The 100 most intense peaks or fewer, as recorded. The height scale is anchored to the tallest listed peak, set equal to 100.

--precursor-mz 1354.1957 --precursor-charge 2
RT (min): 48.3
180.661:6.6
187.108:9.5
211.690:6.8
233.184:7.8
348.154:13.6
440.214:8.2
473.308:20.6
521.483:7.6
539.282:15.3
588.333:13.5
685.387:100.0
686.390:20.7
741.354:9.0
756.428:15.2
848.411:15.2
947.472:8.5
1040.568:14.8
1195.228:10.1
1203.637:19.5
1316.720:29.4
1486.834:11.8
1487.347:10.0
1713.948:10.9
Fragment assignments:
685.39 y7
1316.72 y13
686.39 y7 iso1
473.31 y5
1203.64 y12
539.28 int. PN[Deamidated]GAVV
756.43 y8
1040.57 y11
348.15 int. PYS
588.33 y6
1486.83 y15
1713.95 y18
187.11 b2
440.21 int. PN[Deamidated]GAV
Rank 1: SVEEPYSTTGGLAVLYGNLAPN[Deamidated]GAVVK, 0.90
Modifications: deamidation on N22 | Monoisotopic mass: 2706.3752 Da | Error: +0.6 ppm | Bond coverage: 10 of 26 | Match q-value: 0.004 | Organism: Chlorobaculum tepidum

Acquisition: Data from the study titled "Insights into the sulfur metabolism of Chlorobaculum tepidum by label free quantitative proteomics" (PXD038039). In terms of species, the sample is from Chlorobaculum tepidum TLS. Experimental condition: material: extracellular sulfur globules; time: 40 hours post incubation. Protein cleavage by trypsin. How were the ions fragmented? By HCD.